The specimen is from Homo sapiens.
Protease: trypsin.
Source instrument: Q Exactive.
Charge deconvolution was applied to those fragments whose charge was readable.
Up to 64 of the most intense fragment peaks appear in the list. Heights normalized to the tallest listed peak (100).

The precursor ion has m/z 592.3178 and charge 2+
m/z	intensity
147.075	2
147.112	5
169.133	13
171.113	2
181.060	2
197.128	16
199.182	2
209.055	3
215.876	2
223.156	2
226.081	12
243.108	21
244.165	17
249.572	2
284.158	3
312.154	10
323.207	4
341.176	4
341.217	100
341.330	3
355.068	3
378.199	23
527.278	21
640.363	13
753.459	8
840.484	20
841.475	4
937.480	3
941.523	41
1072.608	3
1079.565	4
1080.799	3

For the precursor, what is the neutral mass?
Neutral mass: 1182.621 Da; formula: (m/z − 1.00728) × 2.

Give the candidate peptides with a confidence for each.
NQTSLLGEPPK
Certainty: 0.99

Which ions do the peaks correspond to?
{"147.112": "y1", "171.113": "internal LG", "226.081": "b2-NH3", "243.108": "b2", "244.165": "y2", "323.207": "y3-H2O", "341.217": "y3", "527.278": "y5", "640.363": "y6", "840.484": "y8", "941.523": "y9"}

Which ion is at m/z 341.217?
You are looking at y3 at m/z 341.217, which corresponds to the last 3 residues (PPK), charge 1+.

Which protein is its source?
Ribonucleoprotein PTB-binding 2 (RAVER2, Q9HCJ3), residues 565 to 575.

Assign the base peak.
Peak at m/z 341.217, assigned y3: the last 3 residues (PPK), charge 1+.

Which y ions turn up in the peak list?
y1, y2, y3, y5, y6, y8 and y9.